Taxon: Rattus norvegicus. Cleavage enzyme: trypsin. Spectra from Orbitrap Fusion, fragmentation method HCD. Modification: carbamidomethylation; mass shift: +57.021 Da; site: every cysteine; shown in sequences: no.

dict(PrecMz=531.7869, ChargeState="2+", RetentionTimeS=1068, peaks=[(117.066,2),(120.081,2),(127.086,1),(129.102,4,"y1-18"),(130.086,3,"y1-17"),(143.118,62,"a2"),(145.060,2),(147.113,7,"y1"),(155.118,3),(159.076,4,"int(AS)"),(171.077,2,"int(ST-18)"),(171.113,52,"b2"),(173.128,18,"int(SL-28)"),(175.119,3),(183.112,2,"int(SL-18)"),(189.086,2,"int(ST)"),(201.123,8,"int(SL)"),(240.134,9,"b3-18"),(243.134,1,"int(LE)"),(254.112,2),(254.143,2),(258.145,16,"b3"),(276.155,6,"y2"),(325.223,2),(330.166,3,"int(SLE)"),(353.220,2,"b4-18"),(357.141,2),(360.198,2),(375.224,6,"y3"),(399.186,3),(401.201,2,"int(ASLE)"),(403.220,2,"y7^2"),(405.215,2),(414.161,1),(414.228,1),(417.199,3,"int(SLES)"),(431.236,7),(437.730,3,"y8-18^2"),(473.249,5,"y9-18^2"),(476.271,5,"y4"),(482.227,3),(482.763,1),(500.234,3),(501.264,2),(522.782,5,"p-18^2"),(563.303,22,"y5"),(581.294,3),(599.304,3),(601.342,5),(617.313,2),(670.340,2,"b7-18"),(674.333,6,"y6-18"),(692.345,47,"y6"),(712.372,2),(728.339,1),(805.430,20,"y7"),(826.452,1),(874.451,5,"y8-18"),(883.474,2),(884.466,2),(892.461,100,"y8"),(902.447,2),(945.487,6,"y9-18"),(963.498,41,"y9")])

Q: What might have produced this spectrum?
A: VASLESTVEK
Confidence: 0.99